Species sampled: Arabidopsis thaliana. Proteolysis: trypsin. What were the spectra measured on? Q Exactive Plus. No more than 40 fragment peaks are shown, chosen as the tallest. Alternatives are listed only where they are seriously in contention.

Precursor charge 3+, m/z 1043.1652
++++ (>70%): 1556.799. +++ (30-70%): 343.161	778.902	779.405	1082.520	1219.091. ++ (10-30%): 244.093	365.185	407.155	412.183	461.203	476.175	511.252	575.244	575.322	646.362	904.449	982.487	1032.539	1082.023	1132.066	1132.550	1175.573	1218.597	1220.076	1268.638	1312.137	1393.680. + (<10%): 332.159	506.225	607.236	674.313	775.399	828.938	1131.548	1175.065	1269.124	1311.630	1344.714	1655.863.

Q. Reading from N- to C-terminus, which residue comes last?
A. Lysine (K)

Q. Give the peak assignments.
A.
y14+	1556.80
b3+	343.16
y23++ isotope	1219.09
y14++ isotope	779.41
y20++ isotope	1082.52
y14++	778.90
y5+	575.32
y25++ isotope	1312.14
internal NE	244.09
y23++	1218.60
y22++ isotope	1175.57
y20++	1082.02
internal NEY	407.16
y3+	365.19
y8+	904.45
internal PDQA	412.18
y6+	646.36
y9+	1032.54
b5-H2O+	575.24
y15+	1655.86
y25++	1311.63
y7+	775.40
y22++	1175.07
b4+	506.23
y12+	1344.71
y21++	1131.55
b6-H2O+	674.31

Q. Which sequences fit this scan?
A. VNEYSVSSVSSDSMVPDQALKEEAPISMK - 99%

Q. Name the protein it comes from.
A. RAF-like serine/threonine-protein kinase 24 (RAF24, O64768), residues 579 to 607 (other genes whose proteins hold it: 3).

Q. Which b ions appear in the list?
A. b3 and b4.

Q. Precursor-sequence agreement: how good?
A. By calculation the m/z is 1043.1652, which means an error of 0.0 ppm.